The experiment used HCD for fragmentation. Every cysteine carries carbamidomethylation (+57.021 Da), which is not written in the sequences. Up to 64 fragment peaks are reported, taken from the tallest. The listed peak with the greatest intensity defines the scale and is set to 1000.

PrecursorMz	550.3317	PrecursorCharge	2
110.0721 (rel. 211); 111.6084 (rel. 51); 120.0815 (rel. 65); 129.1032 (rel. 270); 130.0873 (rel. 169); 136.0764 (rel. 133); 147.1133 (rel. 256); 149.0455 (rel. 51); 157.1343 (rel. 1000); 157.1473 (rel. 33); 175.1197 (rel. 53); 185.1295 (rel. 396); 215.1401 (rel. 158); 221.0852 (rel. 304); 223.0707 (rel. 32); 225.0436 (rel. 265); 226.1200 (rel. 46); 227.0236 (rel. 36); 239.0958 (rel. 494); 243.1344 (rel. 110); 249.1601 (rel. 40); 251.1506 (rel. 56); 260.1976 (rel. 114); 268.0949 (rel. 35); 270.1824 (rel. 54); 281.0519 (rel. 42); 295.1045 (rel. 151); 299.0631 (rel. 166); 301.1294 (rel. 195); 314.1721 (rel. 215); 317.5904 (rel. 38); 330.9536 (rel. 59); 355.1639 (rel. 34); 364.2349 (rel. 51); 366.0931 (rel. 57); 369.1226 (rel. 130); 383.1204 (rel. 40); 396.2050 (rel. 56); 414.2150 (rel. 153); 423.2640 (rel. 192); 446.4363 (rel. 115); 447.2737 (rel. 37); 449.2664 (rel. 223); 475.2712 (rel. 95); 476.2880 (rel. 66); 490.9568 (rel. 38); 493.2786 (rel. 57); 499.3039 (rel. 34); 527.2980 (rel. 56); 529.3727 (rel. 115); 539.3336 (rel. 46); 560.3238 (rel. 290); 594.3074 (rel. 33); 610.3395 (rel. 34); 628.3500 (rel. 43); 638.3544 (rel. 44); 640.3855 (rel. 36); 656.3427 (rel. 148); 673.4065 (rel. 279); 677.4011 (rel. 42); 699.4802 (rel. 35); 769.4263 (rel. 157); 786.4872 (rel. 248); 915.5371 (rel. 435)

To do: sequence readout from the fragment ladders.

The neutral mass of the precursor (m/z 550.3317, 2+) is 1098.649 Da.

From the C-terminus, the y series, with water plus one proton (19.018) as its origin:
y1 147.1133: +128.0955 = K
y2 260.1976: +113.0843 = L/I
y3 423.2640: +163.0664 = Y
y4 560.3238: +137.0598 = H
y5 673.4065: +113.0827 = L/I
y6 786.4872: +113.0807 = L/I
y7 915.5371: +129.0499 = E
Spacing between the final y ion and MH+: 184.12 = a gap that may be A + L/I (this step gives no order)

The b ions, taken from the N-terminus, build up from a proton (1.007):
b2 185.1295: +184.1222 = a gap that may be A + L/I (this step gives no order)
b3 314.1721: +129.0426 = E
b? 677.4011: +363.2290 = a stretch of undetermined residues
What is left from the last b ion to MH+ less water: 404.24 = a stretch of undetermined residues

From these steps alone: (184.1222 Da)ELLHYLK. L = Leu or Ile.

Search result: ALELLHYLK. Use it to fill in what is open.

184.1222: AL, 184.121 by calculation
The peptide's calculated mass is 1098.644 Da.

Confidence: 99%
Peak assignments: 110.0721: immonium H; 129.1032: y1-H2O; 130.0873: y1-NH3; 136.0764: immonium Y; 147.1133: y1; 157.1343: a2; 185.1295: b2; 215.1401: internal LE-CO; 243.1344: internal LE; 251.1506: internal LH; 260.1976: y2; 301.1294: internal HY; 314.1721: b3; 364.2349: internal LLH; 414.2150: internal LHY; 423.2640: y3; 449.2664: y7-H2O²⁺; 493.2786: internal ELLH; 527.2980: internal LLHY; 560.3238: y4; 673.4065: y5; 677.4011: b6; 786.4872: y6; 915.5371: y7